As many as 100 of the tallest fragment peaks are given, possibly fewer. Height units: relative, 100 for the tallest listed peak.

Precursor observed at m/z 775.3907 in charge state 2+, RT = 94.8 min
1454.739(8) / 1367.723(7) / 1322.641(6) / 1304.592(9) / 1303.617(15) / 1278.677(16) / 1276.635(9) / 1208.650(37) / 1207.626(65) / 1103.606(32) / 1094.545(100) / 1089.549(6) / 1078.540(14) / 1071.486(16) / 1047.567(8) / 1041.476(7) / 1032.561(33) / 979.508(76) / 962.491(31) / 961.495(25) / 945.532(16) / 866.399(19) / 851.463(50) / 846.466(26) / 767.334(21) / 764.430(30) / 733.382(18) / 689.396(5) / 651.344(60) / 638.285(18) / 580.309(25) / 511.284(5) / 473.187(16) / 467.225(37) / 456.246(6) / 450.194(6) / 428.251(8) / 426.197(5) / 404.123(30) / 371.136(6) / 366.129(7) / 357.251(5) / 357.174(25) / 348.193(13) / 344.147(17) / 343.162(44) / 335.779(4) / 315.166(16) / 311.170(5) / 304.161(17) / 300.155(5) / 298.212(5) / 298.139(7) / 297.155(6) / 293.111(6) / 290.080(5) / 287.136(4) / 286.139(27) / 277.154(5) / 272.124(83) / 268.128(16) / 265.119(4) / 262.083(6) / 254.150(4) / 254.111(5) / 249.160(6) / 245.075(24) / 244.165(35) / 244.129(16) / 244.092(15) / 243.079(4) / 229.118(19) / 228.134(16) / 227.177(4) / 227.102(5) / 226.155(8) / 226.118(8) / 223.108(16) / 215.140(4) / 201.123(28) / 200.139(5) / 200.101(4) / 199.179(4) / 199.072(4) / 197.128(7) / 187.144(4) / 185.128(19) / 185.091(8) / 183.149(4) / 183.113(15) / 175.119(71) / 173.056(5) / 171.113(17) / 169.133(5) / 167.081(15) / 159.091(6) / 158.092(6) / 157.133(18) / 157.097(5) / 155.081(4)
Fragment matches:
175.119,y1 +R
304.161,y2 +E
467.225,y3 +Y
580.309,y4 +L
651.344,y5 +A
764.430,y6 +I
851.463,y7 +S
1094.545,y9 +DQ
1207.626,y10 +L
1278.677,y11 +A
173.056,b2 +GD
272.124,b3 +V
343.162,b4 +A
456.246,b5 +L
158.092,y1-NH3
287.136,y2-NH3
450.194,y3-NH3
962.491,y8-NH3
254.111,b3-H2O
244.129,a3
315.166,a4
428.251,a5
157.133,internal AL-CO
171.113,internal VA
183.113,internal SI-H2O
185.128,internal AL
201.123,internal SI
244.092,internal DQ
249.160,internal LY-CO
265.119,internal YE-CO
277.154,internal LY
286.139,internal DVA
293.111,internal YE
298.212,internal IAL
300.155,internal ALD
348.193,internal ALY
357.174,internal LDQ
Shortlist:
#1 GDVALDQSIALYER (0.90)
PTMs: none; Monoisotopic mass: 1548.7784 Da; Intensity explained: 53%; Cleavages seen: 11 of 13; Source protein: Exodeoxyribonuclease 7 small subunit (xseB, Q5LX40); Residues: 20-33; Observed mass: 1548.767 Da
Probably co-isolated: DIDEVLVEGEGGYR [z=2] - b2 229.118, b3 344.147, b4 473.187, y6 638.285, y7 767.334, y8 866.399

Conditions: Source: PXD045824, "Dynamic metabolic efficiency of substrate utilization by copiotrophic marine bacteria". The study's record names Alteromonas macleodii and Ruegeria pomeroyi DSS-3. Recorded for this sample: strain: DSS-3; material: cells; medium: acetate. Digestion was done with trypsin. Run on Orbitrap Fusion.